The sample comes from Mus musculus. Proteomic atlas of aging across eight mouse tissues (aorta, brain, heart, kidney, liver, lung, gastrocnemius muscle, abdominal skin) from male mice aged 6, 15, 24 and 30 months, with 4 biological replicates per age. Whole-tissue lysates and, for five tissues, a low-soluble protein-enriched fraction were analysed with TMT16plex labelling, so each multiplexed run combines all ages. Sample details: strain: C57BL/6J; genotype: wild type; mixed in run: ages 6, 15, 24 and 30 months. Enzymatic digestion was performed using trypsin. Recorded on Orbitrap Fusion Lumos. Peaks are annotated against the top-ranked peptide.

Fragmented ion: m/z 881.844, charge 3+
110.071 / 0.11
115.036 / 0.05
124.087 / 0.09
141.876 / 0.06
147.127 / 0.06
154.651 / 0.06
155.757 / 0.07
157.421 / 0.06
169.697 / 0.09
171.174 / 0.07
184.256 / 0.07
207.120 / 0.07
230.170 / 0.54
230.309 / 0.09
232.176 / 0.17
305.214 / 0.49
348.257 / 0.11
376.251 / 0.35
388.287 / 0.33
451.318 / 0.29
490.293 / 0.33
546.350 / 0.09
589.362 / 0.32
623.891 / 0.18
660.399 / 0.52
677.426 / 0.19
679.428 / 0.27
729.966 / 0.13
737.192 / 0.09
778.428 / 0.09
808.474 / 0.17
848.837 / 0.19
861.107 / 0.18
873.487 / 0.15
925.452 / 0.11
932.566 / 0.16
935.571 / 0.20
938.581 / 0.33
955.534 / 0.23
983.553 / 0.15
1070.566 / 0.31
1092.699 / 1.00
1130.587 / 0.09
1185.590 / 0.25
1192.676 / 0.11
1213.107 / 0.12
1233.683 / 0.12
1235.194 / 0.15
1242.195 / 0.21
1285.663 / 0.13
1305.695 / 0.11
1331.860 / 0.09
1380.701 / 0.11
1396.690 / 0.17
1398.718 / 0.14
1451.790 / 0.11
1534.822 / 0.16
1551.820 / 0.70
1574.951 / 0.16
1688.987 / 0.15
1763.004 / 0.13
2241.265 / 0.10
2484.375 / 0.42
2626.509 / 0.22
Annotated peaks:
y1+: 451.318
y2+: 679.428
y3+: 808.474
y4+: 955.534
y5+: 1070.566
y6+: 1185.590
y10+: 1551.820
b1+: 376.251
b2+: 490.293
b3+: 589.362
b4+: 660.399
b5+: 1092.699
b7++: 623.891
b9++: 729.966
b11+: 1688.987
y11-H2O++: 983.553
a1+: 348.257
intact tag: 305.214
Call: (+304.21)-ANVAK(+304.21)PGLVDDFEK(+100.02)K(+304.21) (90%)
Modifications: a TMTpro tag on the N-terminus, a TMTpro tag on K5, succinylation on K14 and a TMTpro tag on K15
Matched intensity: 47%
Cleavages seen: 12 of 14
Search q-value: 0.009
Precursor neutral mass: 2642.510 Da